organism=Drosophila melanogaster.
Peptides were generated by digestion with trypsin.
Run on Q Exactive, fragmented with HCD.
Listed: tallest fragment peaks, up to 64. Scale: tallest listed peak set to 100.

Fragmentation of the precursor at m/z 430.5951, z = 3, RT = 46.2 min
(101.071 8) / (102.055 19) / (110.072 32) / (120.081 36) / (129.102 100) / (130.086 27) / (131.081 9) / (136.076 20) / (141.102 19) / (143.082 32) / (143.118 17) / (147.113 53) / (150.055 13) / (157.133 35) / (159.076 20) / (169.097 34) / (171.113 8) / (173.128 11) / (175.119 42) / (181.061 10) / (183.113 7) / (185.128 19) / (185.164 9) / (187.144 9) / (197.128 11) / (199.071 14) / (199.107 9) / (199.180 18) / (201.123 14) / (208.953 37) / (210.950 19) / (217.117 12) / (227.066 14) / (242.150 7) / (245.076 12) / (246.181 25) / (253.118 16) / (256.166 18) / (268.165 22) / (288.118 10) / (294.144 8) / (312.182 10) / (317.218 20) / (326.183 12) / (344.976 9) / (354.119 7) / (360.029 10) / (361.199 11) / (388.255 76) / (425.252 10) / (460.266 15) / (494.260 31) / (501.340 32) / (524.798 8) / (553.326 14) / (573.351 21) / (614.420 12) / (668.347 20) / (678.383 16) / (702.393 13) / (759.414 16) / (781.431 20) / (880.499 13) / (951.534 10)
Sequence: KLPAVLDQLHR (highly likely, 90%)
Mods: none; Molecular formula: C58H100N18O15; Calculated monoisotopic mass: 1288.7616 Da; Precursor mass error: +1.5 ppm; Bonds covered: 6 of 10; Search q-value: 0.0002; Protein match: Probable ATP-dependent RNA helicase DDX55 homolog (CG9630, Q9VHU1); Precursor neutral mass: 1288.763 Da
Ions assigned: 101.071 is Imm-Q | 110.072 is Imm-H | 175.119 is y1+ | 197.128 is b4-NH3++ | 524.798 is y9++ | 668.347 is y5+ | 781.431 is y6+ | 880.499 is y7+ | 951.534 is y8+